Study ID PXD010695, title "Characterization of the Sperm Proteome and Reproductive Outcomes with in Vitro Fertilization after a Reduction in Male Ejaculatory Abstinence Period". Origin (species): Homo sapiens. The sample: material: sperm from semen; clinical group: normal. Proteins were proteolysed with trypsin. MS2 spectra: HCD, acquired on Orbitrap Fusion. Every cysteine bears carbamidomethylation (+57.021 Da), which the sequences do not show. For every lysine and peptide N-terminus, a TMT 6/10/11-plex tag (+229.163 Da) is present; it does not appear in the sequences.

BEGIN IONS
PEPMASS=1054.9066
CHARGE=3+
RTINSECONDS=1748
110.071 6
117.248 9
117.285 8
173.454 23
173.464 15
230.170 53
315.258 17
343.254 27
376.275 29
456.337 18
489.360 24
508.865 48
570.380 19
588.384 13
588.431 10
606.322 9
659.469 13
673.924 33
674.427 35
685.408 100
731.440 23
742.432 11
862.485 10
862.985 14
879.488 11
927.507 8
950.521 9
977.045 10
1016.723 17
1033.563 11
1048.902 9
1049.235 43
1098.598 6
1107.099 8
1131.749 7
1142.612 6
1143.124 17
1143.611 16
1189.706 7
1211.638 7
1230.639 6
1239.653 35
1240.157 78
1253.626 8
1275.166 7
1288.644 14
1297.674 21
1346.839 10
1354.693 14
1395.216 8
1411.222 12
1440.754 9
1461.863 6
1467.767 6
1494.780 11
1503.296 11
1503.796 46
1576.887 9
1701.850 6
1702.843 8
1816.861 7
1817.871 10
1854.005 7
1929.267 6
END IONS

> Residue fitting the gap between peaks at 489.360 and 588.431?
A difference of 99.071 is observed; it matches valine (V), residue mass 99.068.

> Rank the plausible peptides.
ILNN(+0.98)GHAFNVEFDDSQDKAVLK (0.99)

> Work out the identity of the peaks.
{"376.275": "y_1", "489.360": "y_2", "588.431": "y_3", "659.469": "y_4", "1016.723": "y_5", "508.865": "y_5^2", "1131.749": "y_6", "1346.839": "y_8", "673.924": "y_8^2", "1461.863": "y_9", "731.440": "y_9^2", "1576.887": "y_10", "862.485": "y_11^2", "1033.563": "y_14^2", "1107.099": "y_15^2", "1142.612": "y_16^2", "1239.653": "y_18^2", "343.254": "b_1", "456.337": "b_2", "570.380": "b_3", "685.408": "b_4", "742.432": "b_5", "879.488": "b_6", "950.521": "b_7", "1211.638": "b_9", "606.322": "b_9^2", "1701.850": "b_13", "1816.861": "b_14", "1230.639": "y_18-H2O^2", "1288.644": "y_19-NH3^2", "315.258": "a_1", "1048.902": "precursor-H2O^3", "1049.235": "precursor-NH3^3", "110.071": "imm. H", "230.170": "whole tag", "674.427": "y_8^2 iso1", "862.985": "y_11^2 iso1", "1240.157": "y_18^2 iso1", "1702.843": "b_13 iso1", "1817.871": "b_14 iso1"}

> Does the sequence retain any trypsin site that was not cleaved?
The chain stayed uncut after K18, which makes 1.